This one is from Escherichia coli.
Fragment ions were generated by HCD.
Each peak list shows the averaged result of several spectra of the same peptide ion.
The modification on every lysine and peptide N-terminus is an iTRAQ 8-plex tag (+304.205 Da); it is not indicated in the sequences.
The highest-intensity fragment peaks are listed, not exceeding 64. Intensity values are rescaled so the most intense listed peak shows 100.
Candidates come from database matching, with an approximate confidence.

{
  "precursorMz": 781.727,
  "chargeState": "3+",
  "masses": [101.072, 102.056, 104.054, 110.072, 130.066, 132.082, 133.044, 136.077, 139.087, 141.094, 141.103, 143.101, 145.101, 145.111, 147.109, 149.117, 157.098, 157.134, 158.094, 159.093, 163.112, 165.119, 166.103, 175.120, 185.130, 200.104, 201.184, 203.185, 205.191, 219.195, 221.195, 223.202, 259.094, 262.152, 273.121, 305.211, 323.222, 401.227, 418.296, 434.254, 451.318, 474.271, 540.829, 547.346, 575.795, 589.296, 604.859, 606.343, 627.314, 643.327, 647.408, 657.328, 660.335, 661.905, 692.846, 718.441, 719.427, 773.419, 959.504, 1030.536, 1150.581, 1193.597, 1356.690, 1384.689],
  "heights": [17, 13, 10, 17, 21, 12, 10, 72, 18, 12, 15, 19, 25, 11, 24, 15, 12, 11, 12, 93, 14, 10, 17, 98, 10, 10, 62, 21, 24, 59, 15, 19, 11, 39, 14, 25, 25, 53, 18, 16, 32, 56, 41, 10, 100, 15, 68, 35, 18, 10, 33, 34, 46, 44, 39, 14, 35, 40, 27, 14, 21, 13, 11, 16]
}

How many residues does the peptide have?
Residues: 17.

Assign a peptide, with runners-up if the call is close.
1. QRPDAYDYAWLADALDR [high, 99%]

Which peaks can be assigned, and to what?
175.120 [y1]; 474.271 [y4]; 589.296 [y5]; 660.335 [y6]; 773.419 [y7]; 959.504 [y8]; 1030.536 [y9]; 1193.597 [y10]; 401.227 [b4^2+]; 1150.581 [b7]; 575.795 [b7^2+]; 657.328 [b8^2+]; 1384.689 [b9]; 692.846 [b9^2+]; 158.094 [y1-NH3]; 273.121 [y2-NH3]; 1356.690 [a9]; 157.134 [internal LA-CO]; 185.130 [internal LA]; 101.072 [imm(Q)]; 136.077 [imm(Y)]; 159.093 [imm(W)]; 305.211 [tag ion]

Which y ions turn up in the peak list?
y1, y4, y5, y6, y7, y8, y9 and y10.

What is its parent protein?
Protein HemY (hemY, P0ACB7), residues 357 to 373.

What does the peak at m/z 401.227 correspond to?
The ion at m/z 401.227 is b4^2+, corresponding to the first 4 residues (QRPD), charge 2+.

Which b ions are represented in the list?
b4, b7, b8 and b9.